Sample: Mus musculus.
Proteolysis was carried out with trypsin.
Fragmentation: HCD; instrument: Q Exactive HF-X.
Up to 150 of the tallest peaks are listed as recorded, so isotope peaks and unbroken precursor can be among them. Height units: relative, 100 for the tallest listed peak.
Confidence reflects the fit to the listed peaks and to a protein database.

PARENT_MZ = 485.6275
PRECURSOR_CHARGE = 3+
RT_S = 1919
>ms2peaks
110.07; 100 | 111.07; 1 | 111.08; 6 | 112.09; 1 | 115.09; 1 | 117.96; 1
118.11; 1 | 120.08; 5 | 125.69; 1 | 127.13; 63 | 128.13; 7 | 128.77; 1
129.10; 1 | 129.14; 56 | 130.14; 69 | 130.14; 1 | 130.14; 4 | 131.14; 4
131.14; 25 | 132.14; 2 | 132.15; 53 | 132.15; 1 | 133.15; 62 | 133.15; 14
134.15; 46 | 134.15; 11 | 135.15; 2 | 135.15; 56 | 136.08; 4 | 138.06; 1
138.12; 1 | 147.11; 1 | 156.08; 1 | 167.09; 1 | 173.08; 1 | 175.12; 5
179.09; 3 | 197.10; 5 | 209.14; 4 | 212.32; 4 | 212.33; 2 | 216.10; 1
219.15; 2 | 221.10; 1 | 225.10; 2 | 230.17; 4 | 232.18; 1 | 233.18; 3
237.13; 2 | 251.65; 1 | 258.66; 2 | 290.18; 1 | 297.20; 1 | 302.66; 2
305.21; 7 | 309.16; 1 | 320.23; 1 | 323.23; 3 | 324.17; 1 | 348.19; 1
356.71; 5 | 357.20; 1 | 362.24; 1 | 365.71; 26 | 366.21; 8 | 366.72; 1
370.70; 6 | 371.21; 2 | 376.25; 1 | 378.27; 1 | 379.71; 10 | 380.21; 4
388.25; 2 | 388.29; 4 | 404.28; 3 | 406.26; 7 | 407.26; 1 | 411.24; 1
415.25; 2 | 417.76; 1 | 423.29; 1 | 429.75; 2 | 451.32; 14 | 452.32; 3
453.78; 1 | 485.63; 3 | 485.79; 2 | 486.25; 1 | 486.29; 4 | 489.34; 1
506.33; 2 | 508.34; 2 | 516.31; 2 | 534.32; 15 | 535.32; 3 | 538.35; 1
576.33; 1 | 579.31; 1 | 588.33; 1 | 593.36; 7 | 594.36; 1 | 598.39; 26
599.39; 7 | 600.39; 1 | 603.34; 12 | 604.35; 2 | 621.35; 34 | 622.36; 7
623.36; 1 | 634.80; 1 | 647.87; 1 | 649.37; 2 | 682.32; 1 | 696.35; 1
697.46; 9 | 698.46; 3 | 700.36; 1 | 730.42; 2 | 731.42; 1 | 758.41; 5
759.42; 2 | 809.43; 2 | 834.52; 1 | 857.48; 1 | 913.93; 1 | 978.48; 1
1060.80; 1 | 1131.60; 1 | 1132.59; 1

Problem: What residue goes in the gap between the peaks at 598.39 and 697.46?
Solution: Spacing 99.07 -> valine (V), residue mass 99.07.

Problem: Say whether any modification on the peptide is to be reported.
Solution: Yes. Mods: a TMTpro tag on the N-terminus and a TMTpro tag on K7.

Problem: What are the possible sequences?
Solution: [TMTpro]-TQSHVFK[TMTpro]
Estimated probability: 0.99

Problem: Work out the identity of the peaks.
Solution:
110.07 imm(H)
111.08 imm(H) isotope
120.08 imm(F)
127.13 tag reporter
128.13 tag reporter
129.14 tag reporter
130.14 tag reporter
130.14 tag reporter
130.14 tag reporter
131.14 tag reporter
131.14 tag reporter
132.14 tag reporter
132.15 tag reporter
132.15 tag reporter
133.15 tag reporter
133.15 tag reporter
134.15 tag reporter
134.15 tag reporter
135.15 tag reporter
135.15 tag reporter
197.10 internal SH-CO
209.14 internal HV-CO
216.10 internal QS
225.10 internal SH
237.13 internal HV
305.21 whole tag
324.17 internal SHV
370.70 b4-H2O++
371.21 b4-H2O++ isotope
378.27 a1
379.71 b4++
380.21 b4++ isotope
406.26 b1
407.26 b1 isotope
417.76 y4++
451.32 y1
452.32 y1 isotope
485.63 parent+++
506.33 a2
516.31 b2-H2O
534.32 b2
535.32 b2 isotope
593.36 a3
594.36 a3 isotope
598.39 y2
599.39 y2 isotope
600.39 y2 2nd isotope
603.34 b3-H2O
604.35 b3-H2O isotope
621.35 b3
622.36 b3 isotope
623.36 b3 2nd isotope
697.46 y3
698.46 y3 isotope
730.42 a4
731.42 a4 isotope
758.41 b4
759.42 b4 isotope
834.52 y4
857.48 b5

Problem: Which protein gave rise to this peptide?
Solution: Calcium-binding and coiled-coil domain-containing protein 1 (Calcoco1, Q8CGU1), residues 445 to 451.

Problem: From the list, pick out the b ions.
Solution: b1, b2, b3, b4 and b5.

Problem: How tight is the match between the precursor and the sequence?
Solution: m/z (calc) = 485.6252; error = +4.7 ppm.

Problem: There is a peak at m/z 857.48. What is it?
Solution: The peak at m/z 857.48 belongs to b5, i.e. the first 5 residues (TQSHV), charge 1+.